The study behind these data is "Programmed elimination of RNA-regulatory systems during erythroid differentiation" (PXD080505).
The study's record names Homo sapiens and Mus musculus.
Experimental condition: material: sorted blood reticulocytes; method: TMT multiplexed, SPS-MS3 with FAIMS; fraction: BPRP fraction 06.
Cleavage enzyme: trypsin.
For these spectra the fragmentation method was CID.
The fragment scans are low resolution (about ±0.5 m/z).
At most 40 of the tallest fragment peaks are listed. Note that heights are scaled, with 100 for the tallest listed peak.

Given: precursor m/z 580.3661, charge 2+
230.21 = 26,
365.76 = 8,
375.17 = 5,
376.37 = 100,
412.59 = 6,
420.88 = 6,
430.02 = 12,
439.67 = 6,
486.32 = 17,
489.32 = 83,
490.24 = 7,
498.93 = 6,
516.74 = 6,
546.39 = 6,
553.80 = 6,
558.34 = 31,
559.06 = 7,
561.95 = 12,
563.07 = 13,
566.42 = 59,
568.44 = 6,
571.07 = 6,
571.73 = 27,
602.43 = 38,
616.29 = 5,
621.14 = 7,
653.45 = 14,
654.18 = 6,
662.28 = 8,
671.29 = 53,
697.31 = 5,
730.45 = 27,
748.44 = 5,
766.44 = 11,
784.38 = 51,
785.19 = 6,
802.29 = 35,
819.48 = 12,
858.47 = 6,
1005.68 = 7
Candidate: STLQQLLK(tmt)
Chance of being right: 99%
Not ruled out: -
Molecular formula: C49[13C]4H95N12[15N]O15
Calculated monoisotopic mass: 1158.7175 Da
Error: +0.1 ppm
Share of listed intensity explained: 61%
Cleavages seen: 6 of 7
Protein match: Condensin complex subunit 1 (Ncapd2, Q8K2Z4)
Residues: 488-495
Residues the ladder does not order: S1-T2
Identified fragments:
230.21 = 26 [unknown],
365.76 = 8 [y4++],
375.17 = 5 [unknown],
376.37 = 100 [y1],
412.59 = 6 [unknown],
420.88 = 6 [unknown],
430.02 = 12 [y5++ or b4],
439.67 = 6 [unknown],
486.32 = 17 [y6++],
489.32 = 83 [y2],
490.24 = 7 [y2 M+1],
498.93 = 6 [unknown],
516.74 = 6 [unknown],
546.39 = 6 [unknown],
553.80 = 6 [unknown],
558.34 = 31 [b5],
559.06 = 7 [unknown],
561.95 = 12 [unknown],
563.07 = 13 [unknown],
566.42 = 59 [unknown],
568.44 = 6 [unknown],
571.07 = 6 [unknown],
571.73 = 27 [unknown],
602.43 = 38 [y3],
616.29 = 5 [unknown],
621.14 = 7 [unknown],
653.45 = 14 [b6-H2O],
654.18 = 6 [unknown],
662.28 = 8 [unknown],
671.29 = 53 [b6],
697.31 = 5 [unknown],
730.45 = 27 [y4],
748.44 = 5 [unknown],
766.44 = 11 [b7-H2O],
784.38 = 51 [b7],
785.19 = 6 [b7 M+1],
802.29 = 35 [unknown],
819.48 = 12 [unknown],
858.47 = 6 [y5],
1005.68 = 7 [unknown]